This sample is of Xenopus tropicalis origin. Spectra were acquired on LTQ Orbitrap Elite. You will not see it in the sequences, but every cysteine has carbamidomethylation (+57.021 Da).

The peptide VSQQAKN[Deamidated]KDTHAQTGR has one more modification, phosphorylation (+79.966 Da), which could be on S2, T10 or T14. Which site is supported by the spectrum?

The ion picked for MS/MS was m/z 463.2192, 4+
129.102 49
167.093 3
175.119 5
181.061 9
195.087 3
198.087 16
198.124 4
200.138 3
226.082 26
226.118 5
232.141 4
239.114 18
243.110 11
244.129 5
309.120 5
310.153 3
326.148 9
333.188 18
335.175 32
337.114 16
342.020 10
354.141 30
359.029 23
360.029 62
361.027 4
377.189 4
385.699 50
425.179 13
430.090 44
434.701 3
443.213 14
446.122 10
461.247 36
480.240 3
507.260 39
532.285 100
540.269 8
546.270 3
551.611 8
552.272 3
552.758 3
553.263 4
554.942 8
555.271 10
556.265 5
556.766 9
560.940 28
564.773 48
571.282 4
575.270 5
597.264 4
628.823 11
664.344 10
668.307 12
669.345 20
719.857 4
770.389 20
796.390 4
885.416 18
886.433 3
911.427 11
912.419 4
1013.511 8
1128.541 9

It is on S2, making the peptide VS[Phospho]QQAKN[Deamidated]KDTHAQTGR. Looking at y7++ at 385.699, y9++ at 507.260 and y10++ at 564.773, the match is with S2, not with T10. S2 accounts for y7++ at 385.699, y5+ at 532.285 and y10++ at 564.773, which T14 cannot do.

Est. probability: 99%
What each peak is: [(175.119, "y1+"), (200.138, "internal-AK"), (232.141, "y2+"), (239.114, "internal-TH"), (244.129, "internal-KN[Deamidated]"), (310.153, "internal-THA"), (333.188, "y3+"), (335.175, "y6++"), (354.141, "internal-DTH"), (377.189, "y7-NH3++"), (385.699, "y7++"), (425.179, "internal-DTHA"), (434.701, "y8-NH3++"), (443.213, "y8++"), (461.247, "y4+"), (507.260, "y9++"), (532.285, "y5+"), (556.265, "y10-NH3++"), (564.773, "y10++"), (628.823, "y11++"), (664.344, "y12++"), (669.345, "y6+"), (719.857, "y13-NH3++"), (770.389, "y7+"), (885.416, "y8+"), (886.433, "y8+ isotope"), (1013.511, "y9+"), (1128.541, "y10+")]